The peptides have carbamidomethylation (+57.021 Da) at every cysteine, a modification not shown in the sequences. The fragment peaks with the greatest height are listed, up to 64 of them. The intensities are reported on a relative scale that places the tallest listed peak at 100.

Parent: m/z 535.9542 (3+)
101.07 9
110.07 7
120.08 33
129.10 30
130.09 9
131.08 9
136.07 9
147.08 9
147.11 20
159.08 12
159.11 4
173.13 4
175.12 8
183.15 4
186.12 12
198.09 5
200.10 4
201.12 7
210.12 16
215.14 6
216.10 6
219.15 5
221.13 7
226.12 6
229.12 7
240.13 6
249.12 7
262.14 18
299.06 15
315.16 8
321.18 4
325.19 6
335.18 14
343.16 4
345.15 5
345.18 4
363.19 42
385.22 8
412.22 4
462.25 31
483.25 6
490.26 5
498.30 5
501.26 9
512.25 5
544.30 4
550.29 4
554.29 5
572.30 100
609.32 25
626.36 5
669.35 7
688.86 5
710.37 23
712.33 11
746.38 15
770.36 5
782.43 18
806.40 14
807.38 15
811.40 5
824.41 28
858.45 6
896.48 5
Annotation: y1 +K 147.11 | y2 +D 262.14 | y3 +T 363.19 | y4 +V 462.25 | y5 +F 609.32 | y6 +T 710.37 | y7 +N 824.41 | b2 +AS 159.08 | b5 +VKD 501.26 | b6 +A 572.30 | b7 +P 669.35 | b7^2 335.18 | b8 +L 782.43 | b9 +N 896.48 | y1-H2O 129.10 | y1-NH3 130.09 | y3-H2O 345.18 | y7-H2O 806.40 | y7-NH3 807.38 | b3-H2O 240.13 | b5-H2O 483.25 | b6-H2O 554.29 | b10-H2O^2 490.26 | a2 131.08 | a6 544.30 | int. VT-CO 173.13 | int. NT-H2O 198.09 | int. VT 201.12 | int. NT 216.10 | int. TF-CO 221.13 | int. TF 249.12 | int. KDA 315.16 | int. PLN 325.19 | int. KDAP 412.22 | Imm-F 120.08
Hits: {"ASVKDAPLNTFVTDK": "almost certain"}
Modifications: none; Calculated monoisotopic mass: 1604.8410 Da; Explained intensity: 73%; Backbone bonds with an ion: 11 of 14; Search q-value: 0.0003; Precursor neutral mass: 1604.841 Da; Residues whose order the peaks leave open: A1-S2, V3-D5

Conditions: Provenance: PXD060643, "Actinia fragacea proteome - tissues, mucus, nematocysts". The sample is from Actinia fragacea. Recorded for this sample: extract: SDT buffer protein extract, trypsin digest. For digestion, trypsin was used. Instrument for these spectra: Q Exactive HF.